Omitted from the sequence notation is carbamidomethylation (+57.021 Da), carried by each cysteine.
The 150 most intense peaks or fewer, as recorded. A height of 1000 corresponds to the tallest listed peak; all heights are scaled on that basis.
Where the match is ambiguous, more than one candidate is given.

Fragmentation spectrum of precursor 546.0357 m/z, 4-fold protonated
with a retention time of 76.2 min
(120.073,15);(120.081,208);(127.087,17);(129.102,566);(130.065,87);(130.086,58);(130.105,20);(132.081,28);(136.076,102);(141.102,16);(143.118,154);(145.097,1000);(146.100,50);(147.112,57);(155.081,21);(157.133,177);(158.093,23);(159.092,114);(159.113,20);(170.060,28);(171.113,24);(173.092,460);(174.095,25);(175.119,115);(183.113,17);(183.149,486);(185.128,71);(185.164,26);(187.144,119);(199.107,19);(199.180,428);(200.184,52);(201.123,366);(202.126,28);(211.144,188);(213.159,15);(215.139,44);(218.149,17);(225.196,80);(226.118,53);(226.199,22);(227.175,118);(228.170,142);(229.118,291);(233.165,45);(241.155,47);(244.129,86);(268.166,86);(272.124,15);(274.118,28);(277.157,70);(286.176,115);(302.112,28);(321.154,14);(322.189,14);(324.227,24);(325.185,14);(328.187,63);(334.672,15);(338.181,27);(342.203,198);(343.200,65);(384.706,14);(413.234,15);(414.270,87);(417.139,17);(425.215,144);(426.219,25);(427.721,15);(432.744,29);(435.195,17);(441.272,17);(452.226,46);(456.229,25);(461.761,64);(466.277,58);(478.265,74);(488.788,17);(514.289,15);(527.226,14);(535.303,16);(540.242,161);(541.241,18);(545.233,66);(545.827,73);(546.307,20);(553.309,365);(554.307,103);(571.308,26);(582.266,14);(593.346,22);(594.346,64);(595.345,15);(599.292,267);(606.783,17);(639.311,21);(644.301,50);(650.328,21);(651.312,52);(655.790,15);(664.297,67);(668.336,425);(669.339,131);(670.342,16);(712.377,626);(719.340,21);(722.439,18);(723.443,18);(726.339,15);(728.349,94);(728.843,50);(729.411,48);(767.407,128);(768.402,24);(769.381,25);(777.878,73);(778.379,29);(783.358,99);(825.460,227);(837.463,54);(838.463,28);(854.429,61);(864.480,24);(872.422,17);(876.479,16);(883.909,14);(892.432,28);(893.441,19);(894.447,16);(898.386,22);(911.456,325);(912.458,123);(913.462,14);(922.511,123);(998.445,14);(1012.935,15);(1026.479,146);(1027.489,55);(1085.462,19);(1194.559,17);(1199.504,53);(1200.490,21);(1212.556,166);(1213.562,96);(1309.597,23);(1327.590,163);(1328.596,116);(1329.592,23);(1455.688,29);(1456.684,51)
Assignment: TALIDIVKDWDGSVDSYRK
Certainty: near certain, 99%
Modified residues: none
Chemical formula: C97H153N25O32
Bond coverage: 15 of 18
Residues whose order the peaks leave open: T1-A2, I4-D5, Y17-R18
Peak labels: 147.11 y1+; 466.28 y3+; 553.31 y4+; 277.16 y4++; 668.34 y5+; 334.67 y5++; 767.41 y6+; 854.43 y7+; 427.72 y7++; 911.46 y8+; 456.23 y8++; 1026.48 y9+; 1212.56 y10+; 606.78 y10++; 1327.59 y11+; 664.30 y11++; 1455.69 y12+; 728.35 y12++; 777.88 y13++; 173.09 b2+; 286.18 b3+; 514.29 b5+; 129.10 y1-H2O+; 130.09 y1-NH3+; 535.30 y4-H2O+; 650.33 y5-H2O+; 651.31 y5-NH3+; 1194.56 y10-H2O+; 655.79 y11-NH3++; 719.34 y12-H2O++; 155.08 b2-H2O+; 268.17 b3-H2O+; 145.10 a2+; 226.12 internal GSV-H2O; 244.13 internal GSV; 328.19 internal DIV; 342.20 internal LID; 417.14 internal DWD; 441.27 internal IDIV; 545.23 internal KDWD; 136.08 immonium Y; 159.09 immonium W; 130.11 y1-H2O+ M+1; 146.10 a2+ M+1; 174.10 b2+ M+1; 554.31 y4+ M+1; 669.34 y5+ M+1; 670.34 y5+ M+2; 778.38 y13++ M+1; 912.46 y8+ M+1; 913.46 y8+ M+2; 1027.49 y9+ M+1; 1213.56 y10+ M+1; 1328.60 y11+ M+1; 1329.59 y11+ M+2; 1456.68 y12+ M+1

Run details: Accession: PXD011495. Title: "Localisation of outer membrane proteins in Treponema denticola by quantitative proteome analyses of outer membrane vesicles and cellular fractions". The sample analysed here came from Treponema denticola ATCC 35405. Conditions of this sample: strain: ATCC 35405. Digestion: trypsin. MS/MS acquired on Q Exactive.